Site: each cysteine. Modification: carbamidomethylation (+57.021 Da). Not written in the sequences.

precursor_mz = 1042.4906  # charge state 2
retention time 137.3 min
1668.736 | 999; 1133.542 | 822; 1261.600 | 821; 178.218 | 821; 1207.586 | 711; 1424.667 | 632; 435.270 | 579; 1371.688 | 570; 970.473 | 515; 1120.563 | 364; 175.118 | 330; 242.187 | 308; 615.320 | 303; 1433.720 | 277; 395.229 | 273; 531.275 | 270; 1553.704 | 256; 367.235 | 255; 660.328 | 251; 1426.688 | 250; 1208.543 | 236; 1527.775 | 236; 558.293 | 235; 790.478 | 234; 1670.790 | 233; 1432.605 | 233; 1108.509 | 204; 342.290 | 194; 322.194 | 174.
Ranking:
1. SSLKDEYQYSFWDLFR [0.99]
Modifications: none; Calculated mass: 2082.9687 Da; Intensity explained: 50%; Bond coverage: 8 of 15; Species: Homo sapiens; Precursor neutral mass: 2082.967 Da; Order taken from the database: S1-K4, S10-D13, L14-F15
Annotated peaks: y1 (175.118) | internal-LK (242.187) | y3 (435.270) | b5 (531.275) | b6 (660.328) | y7 (970.473) | y8 (1133.542) | y9 (1261.600) | y10 (1424.667) | y11 (1553.704) | y12 (1668.736)

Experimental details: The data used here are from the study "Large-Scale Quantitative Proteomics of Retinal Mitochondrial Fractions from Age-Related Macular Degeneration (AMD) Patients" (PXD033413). Taxonomy: Homo sapiens. Conditions of this sample: material: retinal pigment epithelium, organelle-enriched fraction; clinical group: early AMD (Minnesota Grading System stage 2). Protease: trypsin. The mass spectrometer was Orbitrap Fusion Lumos.